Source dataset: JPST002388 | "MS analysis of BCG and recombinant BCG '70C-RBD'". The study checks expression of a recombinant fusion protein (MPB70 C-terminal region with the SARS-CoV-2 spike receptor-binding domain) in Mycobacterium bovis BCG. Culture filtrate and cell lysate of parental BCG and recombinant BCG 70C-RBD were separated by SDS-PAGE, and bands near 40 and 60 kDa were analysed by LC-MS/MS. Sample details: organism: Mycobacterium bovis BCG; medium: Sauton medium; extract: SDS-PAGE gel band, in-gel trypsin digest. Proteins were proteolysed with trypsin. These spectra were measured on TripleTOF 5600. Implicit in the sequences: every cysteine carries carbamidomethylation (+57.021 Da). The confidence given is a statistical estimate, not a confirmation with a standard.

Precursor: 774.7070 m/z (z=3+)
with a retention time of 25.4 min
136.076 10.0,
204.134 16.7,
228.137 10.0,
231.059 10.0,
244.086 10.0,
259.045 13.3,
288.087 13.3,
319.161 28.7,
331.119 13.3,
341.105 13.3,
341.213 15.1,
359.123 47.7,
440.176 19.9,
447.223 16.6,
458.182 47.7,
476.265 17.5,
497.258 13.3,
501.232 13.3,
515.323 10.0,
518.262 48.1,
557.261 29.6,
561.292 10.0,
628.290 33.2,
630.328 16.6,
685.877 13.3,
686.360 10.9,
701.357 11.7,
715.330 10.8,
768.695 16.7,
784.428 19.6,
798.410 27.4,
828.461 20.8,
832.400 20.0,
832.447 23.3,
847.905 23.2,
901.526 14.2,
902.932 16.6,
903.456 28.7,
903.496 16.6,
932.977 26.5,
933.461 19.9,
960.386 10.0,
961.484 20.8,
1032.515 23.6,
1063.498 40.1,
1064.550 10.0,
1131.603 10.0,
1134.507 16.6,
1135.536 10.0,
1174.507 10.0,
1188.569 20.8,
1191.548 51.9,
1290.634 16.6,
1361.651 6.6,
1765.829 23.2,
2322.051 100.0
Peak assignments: y2+ +GK = 204.134, y3+ +D = 319.161, y4+ +Q = 447.223, y5+ +A = 518.262, y8+ +SNI = 832.400, y9+ +A = 903.456, y10+ +C = 1063.498, y11+ +A = 1134.507, y12+ +G = 1191.548, y13+ +V = 1290.634, y14+ +A = 1361.651, y17++ +GLY = 847.905, y18+ +A = 1765.829, y19++ +V = 932.977, b2+ +DD = 231.059, b3+ +G = 288.087, b4+ +A = 359.123, b5+ +V = 458.182, b6+ +V = 557.261, b7+ +A = 628.290, b9+ +GL = 798.410, b11+ +YA = 1032.515, b13+ +VG = 1188.569, y5-NH3+ = 501.232, y12-NH3+ = 1174.507, b4-H2O+ = 341.105, b5-H2O+ = 440.176, prec-H2O+++ = 768.695, int NI = 228.137, imm(Y) = 136.076
Plausible peptides:
- DDGAVVAGLYAVGACASNIAQDGK	near certain
Precursor mass error: +1.5 ppm
Cleavages seen: 18 of 23